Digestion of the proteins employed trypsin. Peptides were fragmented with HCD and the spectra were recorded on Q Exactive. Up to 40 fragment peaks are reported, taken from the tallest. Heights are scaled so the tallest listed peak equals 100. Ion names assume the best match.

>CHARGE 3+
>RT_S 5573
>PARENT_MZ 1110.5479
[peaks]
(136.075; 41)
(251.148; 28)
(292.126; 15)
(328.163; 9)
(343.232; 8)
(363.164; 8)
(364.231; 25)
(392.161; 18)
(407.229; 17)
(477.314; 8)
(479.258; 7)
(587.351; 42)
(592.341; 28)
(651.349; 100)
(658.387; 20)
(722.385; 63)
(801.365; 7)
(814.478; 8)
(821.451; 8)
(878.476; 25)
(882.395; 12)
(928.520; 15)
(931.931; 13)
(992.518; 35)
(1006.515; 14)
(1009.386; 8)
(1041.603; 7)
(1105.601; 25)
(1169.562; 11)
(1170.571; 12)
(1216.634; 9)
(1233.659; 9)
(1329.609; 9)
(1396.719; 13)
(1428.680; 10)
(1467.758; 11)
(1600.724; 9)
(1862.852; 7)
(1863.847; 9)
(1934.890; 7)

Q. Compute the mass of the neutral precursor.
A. 3328.622 Da, i.e. (m/z − 1.00728) × 3.

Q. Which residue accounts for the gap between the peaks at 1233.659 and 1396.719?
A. For a gap of 163.060, the match is tyrosine (Y), with residue mass 163.063.

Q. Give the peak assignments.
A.
| m/z | ion |
|---|---|
| 407.229 | y3 |
| 651.349 | y5 |
| 722.385 | y6 |
| 821.451 | y7 |
| 878.476 | y8 |
| 992.518 | y9 |
| 1105.601 | y10 |
| 1233.659 | y11 |
| 1396.719 | y12 |
| 1467.758 | y13 |
| 251.148 | b2 |
| 364.231 | b3 |
| 477.314 | b4 |
| 592.341 | b5 |
| 1006.515 | b9 |
| 1329.609 | b11 |
| 1428.680 | b12 |
| 1600.724 | b14 |
| 882.395 | b15++ |
| 1862.852 | b16 |
| 931.931 | b16++ |
| 343.232 | y3-CH4SO |
| 587.351 | y5-CH4SO |
| 658.387 | y6-CH4SO |
| 814.478 | y8-CH4SO |
| 928.520 | y9-CH4SO |
| 1041.603 | y10-CH4SO |
| 1216.634 | y11-NH3 |
| 292.126 | int YQ |
| 363.164 | int AYQ |
| 392.161 | int PFM(+15.99) |
| 479.258 | int HILD |
| 136.075 | immonium Y |
| 1863.847 | b16 13C |

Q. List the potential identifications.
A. IHILDPSTEYC(+57.02)VGDYVAYQLNGVAPFM(+15.99)IK
Match confidence: 0.99

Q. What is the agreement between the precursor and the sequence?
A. Referenced to the computed m/z of 1110.5456, the error is +2.1 ppm.

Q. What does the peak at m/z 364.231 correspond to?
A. The peak at m/z 364.231 is b3: the first 3 residues (IHI), charge 1+.

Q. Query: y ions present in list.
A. y3, y5, y6, y7, y8, y9, y10, y11, y12 and y13.

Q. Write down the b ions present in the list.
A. b2, b3, b4, b5, b9, b11, b12, b14, b15 and b16.